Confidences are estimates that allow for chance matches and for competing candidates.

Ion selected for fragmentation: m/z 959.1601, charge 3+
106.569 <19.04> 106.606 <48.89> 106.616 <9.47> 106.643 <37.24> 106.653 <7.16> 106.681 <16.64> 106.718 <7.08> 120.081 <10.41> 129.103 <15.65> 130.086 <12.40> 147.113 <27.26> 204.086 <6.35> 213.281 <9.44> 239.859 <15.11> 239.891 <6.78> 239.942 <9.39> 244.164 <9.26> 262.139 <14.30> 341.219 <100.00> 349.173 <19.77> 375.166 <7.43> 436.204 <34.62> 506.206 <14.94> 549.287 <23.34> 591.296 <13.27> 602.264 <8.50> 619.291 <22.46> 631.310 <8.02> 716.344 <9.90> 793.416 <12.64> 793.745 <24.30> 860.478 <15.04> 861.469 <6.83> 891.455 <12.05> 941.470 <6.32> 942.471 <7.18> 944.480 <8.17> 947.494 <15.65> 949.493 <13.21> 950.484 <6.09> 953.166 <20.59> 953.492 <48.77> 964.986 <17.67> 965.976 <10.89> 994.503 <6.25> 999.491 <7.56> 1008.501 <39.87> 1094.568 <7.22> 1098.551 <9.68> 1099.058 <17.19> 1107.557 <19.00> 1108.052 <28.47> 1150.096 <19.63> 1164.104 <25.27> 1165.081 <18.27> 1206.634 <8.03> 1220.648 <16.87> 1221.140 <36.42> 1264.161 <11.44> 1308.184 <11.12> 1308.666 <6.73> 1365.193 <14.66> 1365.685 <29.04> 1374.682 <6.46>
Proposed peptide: NLTRATARSPYFSASSAFSPTILSSDK
Probability correct: 90%
Could also be: n/a
Modified residues: none; Theoretical neutral mass: 2874.4512 Da; Error: +2.5 ppm; Backbone bonds with an ion: 9 of 26; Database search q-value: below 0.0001; Protein: Kinesin-like protein KIF21A (Kif21a, Q9QXL2); Position in protein: 506-532; Order not fixed by the main ion series: N1-A17, P20-T21
Explained peaks:
120.08 → immonium F
129.10 → y1-H2O
130.09 → y1-NH3
147.11 → y1
262.14 → y2
349.17 → y3
436.20 → y4
549.29 → y5
860.48 → y8
891.46 → b17++
947.49 → y9
953.17 → precursor-H2O+++
953.49 → precursor-NH3+++
964.99 → b18++
999.49 → b19-H2O++
1008.50 → b19++
1094.57 → y10
1098.55 → b21-H2O++
1099.06 → b21-NH3++
1107.56 → b21++
1108.05 → b21++ M+1
1164.10 → b22++
1220.65 → b23++
1221.14 → b23++ M+1
1264.16 → b24++
1365.19 → b26++
1365.69 → b26++ M+1

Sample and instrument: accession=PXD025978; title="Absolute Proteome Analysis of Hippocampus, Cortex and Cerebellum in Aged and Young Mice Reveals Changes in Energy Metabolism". In terms of species, the sample is from Mus musculus. Experimental condition: strain: C57BL/10J; extract: SDS lysate, MED FASP LysC and trypsin digest. Protein digestion was performed with trypsin. Mass spectrometer Q Exactive HF, fragmentation HCD.